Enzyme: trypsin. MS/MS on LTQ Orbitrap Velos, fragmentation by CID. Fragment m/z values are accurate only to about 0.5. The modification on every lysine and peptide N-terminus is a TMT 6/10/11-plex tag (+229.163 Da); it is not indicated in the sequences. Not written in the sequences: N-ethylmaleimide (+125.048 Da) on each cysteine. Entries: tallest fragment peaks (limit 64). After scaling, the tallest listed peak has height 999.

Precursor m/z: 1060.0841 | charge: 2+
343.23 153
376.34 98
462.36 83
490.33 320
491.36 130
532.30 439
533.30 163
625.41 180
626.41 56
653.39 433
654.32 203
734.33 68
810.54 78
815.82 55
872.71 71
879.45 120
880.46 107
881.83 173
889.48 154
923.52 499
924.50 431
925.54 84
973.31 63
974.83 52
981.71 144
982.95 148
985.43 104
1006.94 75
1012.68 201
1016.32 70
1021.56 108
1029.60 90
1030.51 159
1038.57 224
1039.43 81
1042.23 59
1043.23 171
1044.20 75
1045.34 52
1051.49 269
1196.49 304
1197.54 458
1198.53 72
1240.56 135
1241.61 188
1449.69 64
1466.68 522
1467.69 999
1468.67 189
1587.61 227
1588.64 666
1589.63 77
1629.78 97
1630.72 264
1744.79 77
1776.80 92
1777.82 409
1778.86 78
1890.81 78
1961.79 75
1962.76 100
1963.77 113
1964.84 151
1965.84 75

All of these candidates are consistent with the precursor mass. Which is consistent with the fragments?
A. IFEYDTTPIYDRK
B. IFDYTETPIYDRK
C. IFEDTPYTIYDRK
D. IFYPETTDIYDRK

The answer is D. Totals of matched b and y ions: 12 for A, 13 for B, 13 for C and 18 for D.

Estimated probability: 0.99
Interpreted peaks: 1466.68 y10; 923.52 y5; 532.30 y2; 653.39 b3; 490.33 b2; 1196.49 b8; 1587.61 b11; 1038.57 y6; 654.32 b3 M+1; 625.41 a3; 533.30 y2 M+1; 343.23 b1; 1240.56 y8; 491.36 b2 M+1; 879.45 b5; 1021.56 y6-NH3; 376.34 y1; 1629.78 y11; 1776.80 y12; 462.36 a2; 1039.43 y6 M+1; 810.54 y4; 734.33 y10²⁺; 1449.69 y10-NH3